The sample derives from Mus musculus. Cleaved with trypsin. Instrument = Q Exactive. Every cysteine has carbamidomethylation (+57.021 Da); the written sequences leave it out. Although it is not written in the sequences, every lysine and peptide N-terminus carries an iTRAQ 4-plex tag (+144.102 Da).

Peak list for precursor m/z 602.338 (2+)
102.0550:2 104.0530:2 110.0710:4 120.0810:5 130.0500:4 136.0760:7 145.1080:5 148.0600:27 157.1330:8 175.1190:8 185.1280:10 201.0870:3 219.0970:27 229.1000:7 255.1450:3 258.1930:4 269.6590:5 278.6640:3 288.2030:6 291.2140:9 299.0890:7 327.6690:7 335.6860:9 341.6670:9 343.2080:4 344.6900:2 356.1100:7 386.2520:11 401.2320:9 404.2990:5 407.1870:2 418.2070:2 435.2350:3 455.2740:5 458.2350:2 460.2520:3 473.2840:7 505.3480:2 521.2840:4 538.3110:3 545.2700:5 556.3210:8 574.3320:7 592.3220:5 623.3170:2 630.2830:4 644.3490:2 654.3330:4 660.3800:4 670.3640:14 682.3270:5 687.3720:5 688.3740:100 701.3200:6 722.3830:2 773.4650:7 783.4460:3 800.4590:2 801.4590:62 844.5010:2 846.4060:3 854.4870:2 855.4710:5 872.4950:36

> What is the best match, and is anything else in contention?
#1 LQSTNLALAE: very high

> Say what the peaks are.
102.0550,immonium E
130.0500,y1-H2O
145.1080,intact tag
148.0600,y1
157.1330,internal LA-CO
185.1280,internal LA
201.0870,y2-H2O
219.0970,y2
258.1930,b1
386.2520,b2
455.2740,b3-H2O
473.2840,b3
556.3210,b4-H2O
574.3320,b4
660.3800,a5
670.3640,b5-H2O
688.3740,b5
773.4650,a6
783.4460,b6-H2O
801.4590,b6
844.5010,a7
854.4870,b7-H2O
855.4710,b7-NH3
872.4950,b7

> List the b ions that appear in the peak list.
b1, b2, b3, b4, b5, b6 and b7.

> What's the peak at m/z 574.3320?
Ion: b4. m/z: 574.3320. Corresponds to the first 4 residues (LQST), charge 1+.

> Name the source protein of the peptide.
BAG family molecular chaperone regulator 1 (Bag1, Q60739), residues 346 to 355.

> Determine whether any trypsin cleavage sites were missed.
Missed cleavages: none.